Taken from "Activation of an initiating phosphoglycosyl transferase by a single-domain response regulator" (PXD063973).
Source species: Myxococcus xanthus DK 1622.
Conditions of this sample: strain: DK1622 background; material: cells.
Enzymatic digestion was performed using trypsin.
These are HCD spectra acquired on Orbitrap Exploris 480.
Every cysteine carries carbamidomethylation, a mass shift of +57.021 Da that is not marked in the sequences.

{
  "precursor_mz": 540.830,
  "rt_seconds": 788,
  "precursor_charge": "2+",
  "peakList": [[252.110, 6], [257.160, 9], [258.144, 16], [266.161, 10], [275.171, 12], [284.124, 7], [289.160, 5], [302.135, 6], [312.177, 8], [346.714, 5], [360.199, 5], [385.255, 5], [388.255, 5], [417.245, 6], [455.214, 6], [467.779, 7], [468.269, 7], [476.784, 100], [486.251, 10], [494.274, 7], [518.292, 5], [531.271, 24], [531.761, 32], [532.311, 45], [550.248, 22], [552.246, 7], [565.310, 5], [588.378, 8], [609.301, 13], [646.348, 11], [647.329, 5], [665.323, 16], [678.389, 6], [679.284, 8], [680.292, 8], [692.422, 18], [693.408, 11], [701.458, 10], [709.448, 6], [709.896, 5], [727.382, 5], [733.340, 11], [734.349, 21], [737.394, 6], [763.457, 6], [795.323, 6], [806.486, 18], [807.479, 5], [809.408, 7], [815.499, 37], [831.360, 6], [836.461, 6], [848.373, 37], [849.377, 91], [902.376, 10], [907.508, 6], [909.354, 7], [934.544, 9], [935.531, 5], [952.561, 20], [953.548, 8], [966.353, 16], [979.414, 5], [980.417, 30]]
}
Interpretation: KHNLSLLQK
Probability correct: 99%
Close rivals: -
Mods: none
Formula: C48H85N15O13
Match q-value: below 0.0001
From protein: PrkA protein (prkA, Q1D060)
Protein positions: 418-426
Species: Myxococcus xanthus
Fragment annotation: 275.171 [y2] | 388.255 [y3] | 588.378 [y5] | 701.458 [y6] | 815.499 [y7] | 952.561 [y8] | 476.784 [y8^2+] | 266.161 [b2] | 693.408 [b6] | 806.486 [b7] | 934.544 [b8] | 467.779 [b8^2+] | 257.160 [y2-18] | 258.144 [y2-17] | 935.531 [y8-17] | 468.269 [y8-17^2+] | 532.311 [precursor-17^2+]